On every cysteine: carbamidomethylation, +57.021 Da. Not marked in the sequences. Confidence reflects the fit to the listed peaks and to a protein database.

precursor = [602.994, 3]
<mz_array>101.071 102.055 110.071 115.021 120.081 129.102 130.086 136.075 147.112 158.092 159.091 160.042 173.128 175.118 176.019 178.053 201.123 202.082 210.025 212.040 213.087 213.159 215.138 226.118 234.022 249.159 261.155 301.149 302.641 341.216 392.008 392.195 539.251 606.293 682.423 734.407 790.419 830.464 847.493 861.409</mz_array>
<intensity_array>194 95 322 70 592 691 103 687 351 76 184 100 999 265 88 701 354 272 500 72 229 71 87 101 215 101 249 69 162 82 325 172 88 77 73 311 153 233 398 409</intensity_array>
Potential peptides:
  KLYESLLVGSLPDMNK 90%
Modifications: none | Elemental formula: C81H135N19O25S | Matched intensity: 37% | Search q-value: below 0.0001 | Observed mass: 1805.960 Da
Annotated peaks: 102.06 imm(E), 129.10 y1-H2O, 130.09 y1-NH3, 136.08 imm(Y), 147.11 y1, 261.16 y2, 302.64 y5²⁺, 392.20 y3, 734.41 b6, 830.46 b7-NH3, 847.49 b7, 861.41 y8

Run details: The study covers Homo sapiens and Mus musculus. Sample details: material: iPSC-derived cardiomyocytes; time: day 105 of differentiation; extract: mitochondria-enriched protein extract. Peptides were produced with trypsin as the protease. Data were collected on Q Exactive.